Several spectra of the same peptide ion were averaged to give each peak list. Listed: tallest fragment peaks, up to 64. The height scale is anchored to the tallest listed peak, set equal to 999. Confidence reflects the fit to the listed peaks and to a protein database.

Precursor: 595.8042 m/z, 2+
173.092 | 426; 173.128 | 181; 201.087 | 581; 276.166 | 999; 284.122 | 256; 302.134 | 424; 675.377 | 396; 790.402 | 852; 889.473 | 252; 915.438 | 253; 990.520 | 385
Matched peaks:
y2+	276.17
y6+	675.38
y7+	790.40
y8+	889.47
y9+	990.52
b2+	201.09
b3+	302.13
b9+	915.44
b3-H2O+	284.12
a2+	173.09
Candidate: AETVDGKVDTR
Match confidence: 99%
Other candidates: none close
Bonds covered: 5 of 10

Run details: organism=Escherichia coli. Spectra were acquired by HCD fragmentation.